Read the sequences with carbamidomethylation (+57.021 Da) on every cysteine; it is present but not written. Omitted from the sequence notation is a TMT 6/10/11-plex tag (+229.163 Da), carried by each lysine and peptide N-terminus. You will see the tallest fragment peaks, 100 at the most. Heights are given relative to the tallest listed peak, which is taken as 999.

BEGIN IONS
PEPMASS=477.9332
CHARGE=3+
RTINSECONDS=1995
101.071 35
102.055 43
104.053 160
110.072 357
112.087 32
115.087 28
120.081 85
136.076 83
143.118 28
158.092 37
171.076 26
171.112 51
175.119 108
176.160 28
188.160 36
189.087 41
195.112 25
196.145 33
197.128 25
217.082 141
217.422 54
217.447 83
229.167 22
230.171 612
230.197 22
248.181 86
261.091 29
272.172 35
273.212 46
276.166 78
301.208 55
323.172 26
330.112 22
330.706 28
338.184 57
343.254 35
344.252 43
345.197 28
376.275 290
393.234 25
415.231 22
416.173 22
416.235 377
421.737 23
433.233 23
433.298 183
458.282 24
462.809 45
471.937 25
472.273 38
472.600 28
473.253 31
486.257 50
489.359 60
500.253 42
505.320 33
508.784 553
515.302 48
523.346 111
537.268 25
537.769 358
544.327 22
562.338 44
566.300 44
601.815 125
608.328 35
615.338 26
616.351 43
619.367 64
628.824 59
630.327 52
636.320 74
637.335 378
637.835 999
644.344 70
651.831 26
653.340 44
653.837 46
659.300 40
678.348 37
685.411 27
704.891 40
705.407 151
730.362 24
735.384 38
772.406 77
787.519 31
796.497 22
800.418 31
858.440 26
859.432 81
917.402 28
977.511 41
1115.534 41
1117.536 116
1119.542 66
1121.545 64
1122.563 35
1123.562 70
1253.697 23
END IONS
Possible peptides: {"ADGYVLEGK + a sodium ion in place of a proton (+21.982 Da) (site open)": 0.90}
Precursor neutral mass: 1430.778 Da
Matched peaks:
- imm Y, 136.076
- tag ion, 230.171
- a1, 273.212
- b1, 301.208
- y1, 376.275
- b2, 416.235
- y2, 433.298
- b3, 473.253
- y7++, 508.784
- y8++, 566.300
- a4, 608.328
- b4, 636.320
- b5, 735.384

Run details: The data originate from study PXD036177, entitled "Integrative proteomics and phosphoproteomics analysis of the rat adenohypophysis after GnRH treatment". Species: Rattus norvegicus. Sample details: material: adenohypophysis; multiplexed conditions: negative control and GnRH (gonadorelin) treated. The proteins had been digested by trypsin. Instrument = Q Exactive HF; fragmentation = HCD.